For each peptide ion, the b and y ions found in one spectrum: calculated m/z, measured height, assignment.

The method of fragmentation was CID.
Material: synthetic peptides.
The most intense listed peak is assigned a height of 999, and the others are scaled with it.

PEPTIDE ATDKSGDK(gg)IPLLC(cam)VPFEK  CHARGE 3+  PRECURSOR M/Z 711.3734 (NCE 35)
390.191 20 y6²⁺
416.214 40 b4
446.733 20 y7²⁺
459.220 40 b8²⁺
503.246 50 b5
515.762 340 b9²⁺
520.277 150 y4
551.802 999 y9²⁺
560.267 20 b6
564.288 50 b10²⁺
608.344 40 y10²⁺
619.345 60 y5
620.830 230 b11²⁺
675.294 120 b7
677.372 270 b12²⁺
729.413 30 y11²⁺
757.388 60 b13²⁺
779.376 220 y6
806.922 120 b14²⁺
815.437 40 y13²⁺
855.448 20 b15²⁺
858.953 230 y14²⁺
892.460 240 y7
917.432 100 b8
923.001 20 y15²⁺
928.982 10 b16²⁺
980.514 20 y16²⁺
993.504 70 b17²⁺
1005.544 50 y8
1030.516 539 b9
1031.038 230 y17²⁺
1102.597 789 y9
1215.681 10 y10

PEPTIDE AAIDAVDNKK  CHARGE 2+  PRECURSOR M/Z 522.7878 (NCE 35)
256.166 70 b3
275.208 40 y2
302.177 10 y5²⁺
337.695 100 y6²⁺
371.193 170 b4
389.251 300 y3
395.209 90 y7²⁺
442.230 180 b5
449.735 50 b9²⁺
451.751 999 y8²⁺
487.269 340 y9²⁺
504.278 539 y4
541.298 60 b6
603.346 260 y5
656.325 170 b7
674.383 659 y6
770.368 20 b8
789.410 569 y7
898.463 50 b9
902.494 110 y8

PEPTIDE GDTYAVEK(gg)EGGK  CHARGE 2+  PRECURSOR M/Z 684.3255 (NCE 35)
204.134 30 y2
261.156 130 y3
274.103 70 b3
390.198 170 y4
437.167 50 b4
466.246 10 y8²⁺
489.730 160 b8²⁺
508.204 230 b5
547.777 250 y9²⁺
598.301 340 y10²⁺
607.272 270 b6
632.336 470 y5
655.815 120 y11²⁺
736.315 150 b7
761.379 999 y6
860.447 799 y7
931.484 679 y8
978.453 130 b8
1094.548 80 y9
1107.495 140 b9
1164.517 70 b10
1221.538 70 b11

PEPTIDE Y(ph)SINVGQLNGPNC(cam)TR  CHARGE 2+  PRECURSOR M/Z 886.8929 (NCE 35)
276.167 10 y2
331.069 40 b2
436.197 40 y3
444.153 30 b3
466.224 10 y8²⁺
530.254 10 y9²⁺
550.240 20 y4
558.196 70 b4
558.764 30 y10²⁺
608.299 30 y11²⁺
647.293 130 y5
657.264 460 b5
665.320 140 y12²⁺
704.314 509 y6
714.286 50 b6
721.862 150 y13²⁺
765.378 30 y14²⁺
818.357 390 y7
842.344 200 b7
931.441 300 y8
955.428 170 b8
1059.500 90 y9
1069.471 190 b9
1116.521 999 y10
1126.493 60 b10
1215.590 180 y11
1329.633 100 y12
1337.589 30 b12
1497.619 20 b13
1529.749 10 y14
1598.667 30 b14

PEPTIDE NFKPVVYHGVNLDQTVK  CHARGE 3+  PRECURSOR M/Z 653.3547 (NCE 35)
262.119 30 b2
475.287 60 y4
493.266 50 b8²⁺
521.777 50 b9²⁺
555.799 120 y10²⁺
571.311 60 b10²⁺
590.314 30 y5
628.333 40 b11²⁺
637.330 50 y11²⁺
684.875 20 b12²⁺
685.403 40 b6
686.865 40 y12²⁺
703.398 40 y6
736.399 20 y13²⁺
742.388 110 b13²⁺
784.925 999 y14²⁺
806.418 10 b14²⁺
817.441 100 y7
848.466 130 b7
848.973 310 y15²⁺
856.941 30 b15²⁺
906.476 50 b16²⁺
916.510 40 y8
922.507 10 y16²⁺
973.531 200 y9
1110.590 30 y10

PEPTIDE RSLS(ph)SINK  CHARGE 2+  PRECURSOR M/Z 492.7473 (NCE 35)
147.113 110 y1
231.140 30 y4²⁺
244.140 140 b2
261.156 230 y2
262.615 50 b4²⁺
306.131 20 b5²⁺
314.639 40 y5²⁺
357.224 50 b3
362.673 30 b6²⁺
371.181 80 y6²⁺
374.240 90 y3
414.697 180 y7²⁺
419.695 140 b7²⁺
461.272 999 y4
524.223 20 b4
611.255 50 b5
628.270 40 y5
724.339 80 b6
741.354 180 y6
828.386 60 y7
838.382 190 b7

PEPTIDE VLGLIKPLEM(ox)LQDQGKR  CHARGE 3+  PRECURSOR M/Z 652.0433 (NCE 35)
213.160 50 b2
244.651 20 y4²⁺
270.181 60 b3
360.235 20 y3
383.265 60 b4
422.735 20 y7²⁺
488.294 100 y4
496.349 80 b5
555.833 10 b10²⁺
560.774 100 y9²⁺
603.321 80 y5
617.316 10 y10²⁺
624.444 40 b6
665.843 140 y11²⁺
721.497 110 b7
729.890 240 y12²⁺
731.379 120 y6
733.918 10 b13²⁺
786.432 340 y13²⁺
834.581 20 b8
842.974 60 y14²⁺
844.464 60 y7
871.485 999 y15²⁺
890.505 10 b16²⁺
928.027 50 y16²⁺
963.624 30 b9
991.499 10 y8
1110.659 10 b10
1330.678 30 y11